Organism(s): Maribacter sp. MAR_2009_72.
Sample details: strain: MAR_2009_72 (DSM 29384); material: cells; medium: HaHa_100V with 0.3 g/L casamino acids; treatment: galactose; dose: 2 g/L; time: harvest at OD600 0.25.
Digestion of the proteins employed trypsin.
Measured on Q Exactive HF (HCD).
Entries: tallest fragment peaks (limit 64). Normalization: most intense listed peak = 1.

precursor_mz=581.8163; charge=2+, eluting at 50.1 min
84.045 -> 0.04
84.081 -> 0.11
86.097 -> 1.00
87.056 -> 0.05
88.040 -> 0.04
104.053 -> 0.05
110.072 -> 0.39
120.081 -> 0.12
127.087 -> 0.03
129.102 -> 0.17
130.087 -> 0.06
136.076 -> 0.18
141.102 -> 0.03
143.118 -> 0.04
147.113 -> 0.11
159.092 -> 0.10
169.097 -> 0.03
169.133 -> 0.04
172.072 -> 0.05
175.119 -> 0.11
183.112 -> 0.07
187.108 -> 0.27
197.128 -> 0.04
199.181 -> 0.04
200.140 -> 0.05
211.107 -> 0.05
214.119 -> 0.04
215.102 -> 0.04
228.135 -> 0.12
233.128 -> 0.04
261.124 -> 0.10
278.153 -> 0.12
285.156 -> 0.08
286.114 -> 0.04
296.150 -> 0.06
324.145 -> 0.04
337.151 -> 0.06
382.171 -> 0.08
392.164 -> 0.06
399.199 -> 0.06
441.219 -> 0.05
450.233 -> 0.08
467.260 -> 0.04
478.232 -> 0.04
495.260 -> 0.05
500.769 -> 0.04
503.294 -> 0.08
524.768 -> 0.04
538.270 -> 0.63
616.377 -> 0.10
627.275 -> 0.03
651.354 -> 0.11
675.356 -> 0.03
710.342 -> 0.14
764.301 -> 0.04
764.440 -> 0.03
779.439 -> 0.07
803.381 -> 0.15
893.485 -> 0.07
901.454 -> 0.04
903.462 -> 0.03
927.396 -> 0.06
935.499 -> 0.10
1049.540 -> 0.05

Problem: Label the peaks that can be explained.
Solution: imm. K-NH3 = 84.081, imm. L/I = 86.097, imm. N = 87.056, imm. M = 104.053, y1-H2O = 129.102, y1-NH3 = 130.087, imm. Y = 136.076, y1 = 147.113, internal-NG = 172.072, a2 = 200.140, b2-NH3 = 211.107, b2 = 228.135, y2-NH3 = 261.124, y2 = 278.153, b3 = 285.156, internal-NGN = 286.114, b4-NH3 = 382.171, internal-PYM = 392.164, b4 = 399.199, y3 = 441.219, b5-NH3 = 495.260, y4 = 538.270, y5 = 651.354, y6 = 764.440, y8 = 935.499, y9 = 1049.540

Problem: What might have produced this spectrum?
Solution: INGNLIPYMK (prob. 99%)
Apparently also in the isolation window: VGLNYLTINR, 2+, precursor 581.83. Ions: y1 = 175.119, y4 = 503.294, y5 = 616.377, y6 = 779.439, y7 = 893.485